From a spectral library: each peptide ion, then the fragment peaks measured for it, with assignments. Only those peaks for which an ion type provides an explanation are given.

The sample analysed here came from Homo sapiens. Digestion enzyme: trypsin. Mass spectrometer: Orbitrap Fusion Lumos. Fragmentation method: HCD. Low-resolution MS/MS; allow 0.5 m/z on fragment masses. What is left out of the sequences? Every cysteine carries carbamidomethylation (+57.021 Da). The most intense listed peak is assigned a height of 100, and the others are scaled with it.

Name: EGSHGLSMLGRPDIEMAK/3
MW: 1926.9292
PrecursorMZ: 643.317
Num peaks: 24
169.06 3 b2-H2O
200.18 2 y2-H2O
201.14 4 y2-NH3
218.16 8 y2
349.12 5 y3
393.17 4 b4-H2O
411.18 3 b4
552.50 21 y15+++
591.25 6 y5
600.56 11 y17+++
637.62 100 precursor-H2O+++
669.49 5 b13++
674.47 7 y12++
725.95 7 b14++
730.92 3 y13++
759.62 27 y14++
781.50 23 b15-H2O++ or b8-H2O
790.57 15 b15++
799.47 3 b8
803.47 4 y7
847.06 9 b16-H2O++
856.07 6 b16++
871.67 2 y16++
891.69 9 b17++
Estimated probability: 0.99

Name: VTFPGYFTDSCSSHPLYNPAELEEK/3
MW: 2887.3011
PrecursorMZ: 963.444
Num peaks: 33
173.14 13 a2
183.15 26 b2-H2O
201.10 16 b2
258.12 11 y2-H2O
276.17 18 y2
330.21 29 b3-H2O
387.18 10 y3-H2O
405.24 10 y3
465.18 11 y8++
518.28 19 y4
647.33 11 y5
652.02 12 y11++
815.45 30 y7
816.41 15 y7 iso1
847.88 65 y22+++
887.69 8 y15++
896.91 29 y23+++
929.49 21 y8
988.64 19 y17++
1039.16 45 y18++
1092.54 16 y9
1093.57 9 y9 iso1
1103.66 8 y19-H2O++
1112.79 60 y19++
1193.88 11 y20++
1205.63 7 y10
1213.79 8 y21-H2O++
1222.78 55 y21++
1271.34 100 y22++
1302.62 64 y11
1303.62 54 y11 iso1
1344.88 12 y23++
1613.74 8 y14
Estimated probability: 0.99

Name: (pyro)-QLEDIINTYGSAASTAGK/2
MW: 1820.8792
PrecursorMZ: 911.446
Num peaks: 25
147.05 13 y1
225.15 11 b2
275.11 10 y3
354.20 18 b3
441.20 10 a4
463.22 17 y5
469.18 100 b4
470.08 12 b4 iso1
534.27 14 y6
554.24 38 a5
582.23 39 b5
583.15 10 b5 iso1
605.32 13 y7
695.36 13 b6
749.40 29 y9
750.41 9 y9 iso1
892.47 14 b8-H2O
1013.52 24 y11
1014.45 9 y11 iso1
1109.49 18 y12-H2O
1127.58 69 y12
1128.51 22 y12 iso1
1222.57 11 y13-H2O
1240.57 40 y13
1241.58 26 y13 iso1
Estimated probability: 0.99